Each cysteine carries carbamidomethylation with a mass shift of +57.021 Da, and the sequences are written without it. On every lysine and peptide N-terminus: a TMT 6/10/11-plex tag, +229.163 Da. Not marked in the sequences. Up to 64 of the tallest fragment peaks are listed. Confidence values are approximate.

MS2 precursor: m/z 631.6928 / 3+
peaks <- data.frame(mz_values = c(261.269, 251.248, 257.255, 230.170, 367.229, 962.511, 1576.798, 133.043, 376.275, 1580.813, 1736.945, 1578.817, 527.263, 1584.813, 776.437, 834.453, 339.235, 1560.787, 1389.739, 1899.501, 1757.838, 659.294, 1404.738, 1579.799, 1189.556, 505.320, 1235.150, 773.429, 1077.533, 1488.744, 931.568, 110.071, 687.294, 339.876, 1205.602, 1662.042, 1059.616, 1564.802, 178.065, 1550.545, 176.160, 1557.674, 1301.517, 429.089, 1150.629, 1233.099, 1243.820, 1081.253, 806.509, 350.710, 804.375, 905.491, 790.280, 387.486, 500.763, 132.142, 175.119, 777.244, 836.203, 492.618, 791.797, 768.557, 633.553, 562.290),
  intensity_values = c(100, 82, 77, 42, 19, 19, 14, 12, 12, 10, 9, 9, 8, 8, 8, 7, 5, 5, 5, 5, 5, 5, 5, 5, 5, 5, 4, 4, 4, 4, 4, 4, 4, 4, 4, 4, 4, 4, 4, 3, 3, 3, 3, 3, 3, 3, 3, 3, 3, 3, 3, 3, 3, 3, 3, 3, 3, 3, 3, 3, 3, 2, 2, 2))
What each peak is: 376.275 y1; 505.320 y2; 834.453 y6; 905.491 y7; 962.511 y8; 1077.533 y9; 1205.602 y10; 931.568 b4; 1059.616 b6; 773.429 y11-NH3++; 230.170 cleaved tag
Matches:
* TKQDGAGSGQEK (90%)
Error: -0.3 ppm
Intensity explained: 18%
Bonds covered: 7 of 11
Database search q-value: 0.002
Protein match: Uncharacterized protein (MGAL_10B002257, A0A8B6C2E9)
Precursor neutral mass: 1892.057 Da
Order not shown by the fragments: T1-K2, G7-Q10

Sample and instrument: Taxonomy: Mytilus galloprovincialis. Sample details: run type: fraction series; material: gills; mixed conditions: control, solvent control (acetone) and TDCPP 10 µg/L at 7 and 28 days; extract: high pH reversed-phase peptide fraction; fraction: fraction 4. Cleaved with trypsin. Instrument: LTQ Orbitrap Elite.